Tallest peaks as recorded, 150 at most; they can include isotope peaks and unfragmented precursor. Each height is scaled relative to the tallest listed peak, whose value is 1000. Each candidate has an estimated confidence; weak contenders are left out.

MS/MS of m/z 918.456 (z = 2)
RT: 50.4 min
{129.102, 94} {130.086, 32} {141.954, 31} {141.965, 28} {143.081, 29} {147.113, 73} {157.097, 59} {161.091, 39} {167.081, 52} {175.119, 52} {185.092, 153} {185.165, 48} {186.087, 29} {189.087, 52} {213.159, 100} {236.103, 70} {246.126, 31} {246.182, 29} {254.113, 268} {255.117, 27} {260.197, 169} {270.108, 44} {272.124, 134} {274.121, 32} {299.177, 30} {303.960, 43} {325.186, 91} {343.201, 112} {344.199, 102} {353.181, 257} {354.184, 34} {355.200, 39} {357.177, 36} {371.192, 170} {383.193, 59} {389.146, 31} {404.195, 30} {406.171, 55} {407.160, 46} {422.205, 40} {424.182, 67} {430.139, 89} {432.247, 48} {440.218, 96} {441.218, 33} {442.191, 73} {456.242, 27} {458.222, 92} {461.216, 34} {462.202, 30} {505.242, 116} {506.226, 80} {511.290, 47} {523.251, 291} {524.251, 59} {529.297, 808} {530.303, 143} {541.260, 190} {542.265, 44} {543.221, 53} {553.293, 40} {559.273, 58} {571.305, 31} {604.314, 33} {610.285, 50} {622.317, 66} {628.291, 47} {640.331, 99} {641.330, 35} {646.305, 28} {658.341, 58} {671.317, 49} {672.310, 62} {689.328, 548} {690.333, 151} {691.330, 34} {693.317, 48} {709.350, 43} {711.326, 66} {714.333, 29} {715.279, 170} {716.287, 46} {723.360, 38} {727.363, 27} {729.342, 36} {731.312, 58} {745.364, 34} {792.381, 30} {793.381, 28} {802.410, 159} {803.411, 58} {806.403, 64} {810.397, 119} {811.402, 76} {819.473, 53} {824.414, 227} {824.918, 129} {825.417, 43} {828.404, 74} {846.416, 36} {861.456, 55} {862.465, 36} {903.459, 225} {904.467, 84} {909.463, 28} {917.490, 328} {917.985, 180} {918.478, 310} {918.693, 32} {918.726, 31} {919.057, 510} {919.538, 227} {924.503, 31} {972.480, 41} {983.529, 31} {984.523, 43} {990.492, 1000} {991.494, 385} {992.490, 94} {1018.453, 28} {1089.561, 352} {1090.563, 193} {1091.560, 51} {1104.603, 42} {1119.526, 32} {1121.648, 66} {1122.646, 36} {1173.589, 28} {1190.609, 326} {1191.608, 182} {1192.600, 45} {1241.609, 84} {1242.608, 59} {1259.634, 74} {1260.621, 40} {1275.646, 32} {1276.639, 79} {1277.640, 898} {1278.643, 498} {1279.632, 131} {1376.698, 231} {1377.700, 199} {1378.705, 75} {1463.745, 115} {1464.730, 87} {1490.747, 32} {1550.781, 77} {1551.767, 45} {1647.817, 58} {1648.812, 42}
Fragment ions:
y1 +K 147.113
y2 +L 260.197
y4 +GD 432.247
y5 +P 529.297
y6 +C(cam) 689.328
y7 +I 802.410
y8 +T 903.459
y9 +S 990.492
y10 +V 1089.561
y11 +T 1190.609
y12 +S 1277.640
y13 +V 1376.698
y14 +S 1463.745
y15 +S 1550.781
y16 +P 1647.817
y16^2 824.414
b2 +ST 189.087
b6 559.273
b7 +S 646.305
b9 +TV 846.416
y1-H2O 129.102
y1-NH3 130.086
y5-H2O 511.290
y6-H2O 671.317
y9-H2O 972.480
y11-NH3 1173.589
y12-H2O 1259.634
y12-NH3 1260.621
b5-H2O 442.191
b6-H2O 541.260
b7-H2O 628.291
b8-H2O 729.342
b9-H2O 828.404
a2 161.091
internal PS-CO 157.097
internal PS-H2O 167.081
internal PS 185.092
internal IC(cam)-CO 246.126
internal PSS-H2O 254.113
internal PGD 270.108
internal PSS 272.124
internal IC(cam) 274.121
internal PSSV 371.192
internal PGDL 383.193
internal C(cam)PGD 430.139
internal PSSVS 458.222
internal STIC(cam) 462.202
internal PSS-H2O M+1 255.117
y5 M+1 530.303
b6-H2O M+1 542.265
y6 M+1 690.333
y7 M+1 803.411
y16^2 M+1 824.918
y16^2 M+2 825.417
y8 M+1 904.467
y9 M+1 991.494
y9 M+2 992.490
y10 M+1 1090.563
y10 M+2 1091.560
y11 M+1 1191.608
y12 M+1 1278.643
y13 M+1 1377.700
y13 M+2 1378.705
y16 M+1 1648.812
Proposed sequence: STPSSVSTVSTIC(cam)PGDLK, near certain, 99%
Calculated mass: 1834.8982 Da
Share of listed intensity explained: 61%
Bond coverage: 15 of 17

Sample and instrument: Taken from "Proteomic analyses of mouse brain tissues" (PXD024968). The material is from Mus musculus. The enzyme used for digestion was trypsin. Spectra were acquired by HCD fragmentation; the instrument was Q Exactive HF.